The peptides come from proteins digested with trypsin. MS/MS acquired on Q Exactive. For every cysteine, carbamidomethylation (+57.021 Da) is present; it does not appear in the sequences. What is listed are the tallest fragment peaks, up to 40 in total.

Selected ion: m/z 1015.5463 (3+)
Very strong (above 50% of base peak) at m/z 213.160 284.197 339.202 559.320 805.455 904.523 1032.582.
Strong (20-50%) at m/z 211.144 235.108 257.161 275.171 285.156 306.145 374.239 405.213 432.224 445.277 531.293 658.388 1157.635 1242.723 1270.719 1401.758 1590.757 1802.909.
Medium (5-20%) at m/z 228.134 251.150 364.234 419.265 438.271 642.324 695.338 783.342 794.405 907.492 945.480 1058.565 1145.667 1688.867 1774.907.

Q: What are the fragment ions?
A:
| m/z | ion |
|---|---|
| 275.171 | y2+ +QK |
| 374.239 | y3+ +V |
| 445.277 | y4+ +A |
| 559.320 | y5+ +N |
| 658.388 | y6+ +V |
| 805.455 | y7+ +F |
| 904.523 | y8+ +V |
| 1032.582 | y9+ +Q |
| 1145.667 | y10+ +L |
| 1242.723 | y11+ +P |
| 1774.907 | y16+ |
| 213.160 | b2+ +IV |
| 284.197 | b3+ +A |
| 794.405 | b7+ |
| 907.492 | b8+ +I |
| 1157.635 | b10+ +IH |
| 1270.719 | b11+ +L |
| 1401.758 | b12+ +M |
| 1688.867 | b15+ +TGE |
| 1802.909 | b16+ +N |
| 257.161 | y2-H2O+ |
| 211.144 | int PL |
| 228.134 | int QV |
| 235.108 | int AY |
| 251.150 | int IH |
| 285.156 | int VNA |
| 306.145 | int AYA |
| 339.202 | int PLQ |
| 364.234 | int IIH |
| 405.213 | int VAYA |
| 432.224 | int FVNA |
| 438.271 | int PLQV |

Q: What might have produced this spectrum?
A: IVAYAFEIIHLMTGENPLQVFVNAVQK (prob. 0.99)

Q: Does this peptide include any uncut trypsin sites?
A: Missed cleavages: none.

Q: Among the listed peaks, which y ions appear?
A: y2, y3, y4, y5, y6, y7, y8, y9, y10, y11 and y16.

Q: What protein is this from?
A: 40S ribosomal protein S5, putative (PF3D7_0721600, Q8IBN5), residues 83 to 109.